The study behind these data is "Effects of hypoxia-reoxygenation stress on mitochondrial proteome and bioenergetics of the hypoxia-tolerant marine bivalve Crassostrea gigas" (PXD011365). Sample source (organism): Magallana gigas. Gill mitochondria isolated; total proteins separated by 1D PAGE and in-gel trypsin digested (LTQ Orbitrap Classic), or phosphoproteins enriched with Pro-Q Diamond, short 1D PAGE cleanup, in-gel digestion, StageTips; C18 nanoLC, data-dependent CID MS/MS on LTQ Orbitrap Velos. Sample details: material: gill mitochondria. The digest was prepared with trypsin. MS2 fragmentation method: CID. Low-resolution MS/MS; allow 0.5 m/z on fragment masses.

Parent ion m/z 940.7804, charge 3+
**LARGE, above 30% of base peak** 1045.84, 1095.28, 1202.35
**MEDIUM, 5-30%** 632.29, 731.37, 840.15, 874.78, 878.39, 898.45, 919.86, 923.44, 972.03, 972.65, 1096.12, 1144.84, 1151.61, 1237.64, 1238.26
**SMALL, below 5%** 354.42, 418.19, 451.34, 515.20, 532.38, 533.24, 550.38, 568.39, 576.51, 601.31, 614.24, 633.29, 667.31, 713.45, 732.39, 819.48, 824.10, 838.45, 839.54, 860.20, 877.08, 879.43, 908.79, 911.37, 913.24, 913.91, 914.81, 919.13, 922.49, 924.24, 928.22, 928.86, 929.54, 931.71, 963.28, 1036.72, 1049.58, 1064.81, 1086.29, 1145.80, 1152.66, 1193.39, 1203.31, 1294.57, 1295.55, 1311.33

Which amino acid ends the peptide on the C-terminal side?
That is arginine (R).

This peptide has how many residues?
27 residues in total.

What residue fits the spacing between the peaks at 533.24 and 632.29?
They sit 99.05 apart, and that matches valine (V) (residue mass 99.07).

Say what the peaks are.
923.44 (y17²⁺); 972.03 (y18²⁺); 1045.84 (y19²⁺); 1095.28 (y20²⁺); 1144.84 (y21²⁺); 1202.35 (y22²⁺); 1237.64 (y23²⁺); 898.45 (y25³⁺); 533.24 (b6); 632.29 (b7); 731.37 (b8); 878.39 (b9); 922.49 (y8-NH3); 515.20 (b6-H2O); 614.24 (b7-H2O); 713.45 (b8-H2O); 839.54 (b17-H2O²⁺); 633.29 (b7 iso1); 732.39 (b8 iso1); 879.43 (b9 iso1)

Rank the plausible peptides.
GAAM(+15.99)ADVVFPGAAYTEKEGTYVNTEGR
Conf.: 0.99

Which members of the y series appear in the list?
y17, y18, y19, y20, y21, y22, y23 and y25.

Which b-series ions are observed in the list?
b6, b7, b8 and b9.